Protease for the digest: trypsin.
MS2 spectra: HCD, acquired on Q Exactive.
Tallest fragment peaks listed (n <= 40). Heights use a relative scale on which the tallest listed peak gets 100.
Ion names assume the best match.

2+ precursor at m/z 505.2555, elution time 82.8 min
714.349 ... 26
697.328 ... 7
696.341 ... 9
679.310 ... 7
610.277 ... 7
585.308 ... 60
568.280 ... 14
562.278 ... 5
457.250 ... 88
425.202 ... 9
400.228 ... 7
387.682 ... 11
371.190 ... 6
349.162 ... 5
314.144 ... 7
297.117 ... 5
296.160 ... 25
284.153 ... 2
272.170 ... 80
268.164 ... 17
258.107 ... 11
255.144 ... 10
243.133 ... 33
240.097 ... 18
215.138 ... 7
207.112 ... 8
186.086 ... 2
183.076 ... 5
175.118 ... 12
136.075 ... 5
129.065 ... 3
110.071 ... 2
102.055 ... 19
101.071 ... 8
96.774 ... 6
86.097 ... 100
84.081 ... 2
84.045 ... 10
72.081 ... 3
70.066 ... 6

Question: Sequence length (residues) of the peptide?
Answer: 9 residues long.

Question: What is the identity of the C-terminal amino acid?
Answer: The residue is arginine (R).

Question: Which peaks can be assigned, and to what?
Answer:
- 175.118: y1 +R
- 272.170: y2 +P
- 400.228: y3 +Q
- 457.250: y4 +G
- 585.308: y5 +Q
- 714.349: y6 +E
- 183.076: b2 +[Gln->pyro-Glu]-QA
- 296.160: b3 +L
- 425.202: b4 +E
- 610.277: b6 +QG
- 255.144: y2-NH3
- 568.280: y5-NH3
- 696.341: y6-H2O
- 697.328: y6-NH3
- 349.162: y6-NH3²⁺
- 84.045: a1
- 268.164: a3
- 186.086: int(QG)
- 215.138: int(LE-CO)
- 240.097: int(EQ-H2O)
- 243.133: int(LE)
- 258.107: int(EQ)
- 314.144: int(QGQ)
- 371.190: int(LEQ)
- 70.066: imm(P)
- 86.097: imm(L/I)
- 101.071: imm(Q)
- 102.055: imm(E)

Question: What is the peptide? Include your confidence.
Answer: [Gln->pyro-Glu]-QALEQGQPR
Probability correct: 99%
Close rivals: n/a

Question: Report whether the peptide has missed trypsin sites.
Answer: The peptide contains none.

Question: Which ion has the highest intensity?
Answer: The ion imm(L/I) gives the peak at m/z 86.097; it corresponds to the immonium ion of leucine or isoleucine.